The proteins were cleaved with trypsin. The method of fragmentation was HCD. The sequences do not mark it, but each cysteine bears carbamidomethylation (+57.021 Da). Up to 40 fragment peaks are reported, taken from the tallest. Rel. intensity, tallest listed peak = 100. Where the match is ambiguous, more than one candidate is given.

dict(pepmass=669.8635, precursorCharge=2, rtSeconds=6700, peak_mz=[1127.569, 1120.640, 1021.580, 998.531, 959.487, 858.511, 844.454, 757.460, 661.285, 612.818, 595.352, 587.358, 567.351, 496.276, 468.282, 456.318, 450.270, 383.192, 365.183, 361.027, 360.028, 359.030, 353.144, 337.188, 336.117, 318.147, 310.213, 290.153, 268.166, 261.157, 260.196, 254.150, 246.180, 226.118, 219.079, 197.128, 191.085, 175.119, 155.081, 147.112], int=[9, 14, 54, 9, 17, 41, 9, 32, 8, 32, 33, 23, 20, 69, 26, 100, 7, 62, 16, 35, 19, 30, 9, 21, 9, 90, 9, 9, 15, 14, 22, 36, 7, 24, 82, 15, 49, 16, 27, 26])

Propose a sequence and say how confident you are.
M[Oxidation]AVYTGIMPVLK (very strong, 99%)

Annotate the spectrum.
y1 = 147.11; b2-CH4SO = 155.08; a2 = 191.09; int. PV = 197.13; b2 = 219.08; b3-CH4SO = 254.15; y2 = 260.20; a3 = 290.15; int. PVL = 310.21; b3 = 318.15; y4 = 456.32; y5 = 587.36; y7 = 757.46; y8 = 858.51; y9 = 1021.58; y10 = 1120.64

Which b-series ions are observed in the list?
b2 and b3.

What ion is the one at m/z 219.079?
The signal at m/z 219.079 corresponds to b2, namely the first 2 residues (MA), charge 1+.

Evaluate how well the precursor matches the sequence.
Theory gives m/z 669.8616; the error is then +2.8 ppm.

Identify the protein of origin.
Peptidase M48 domain-containing protein (B9G79_08795, A0A1Z3N889, Bdellovibrio bacteriovorus), residues 106 to 117; the same sequence is also encoded elsewhere (other genes: 1).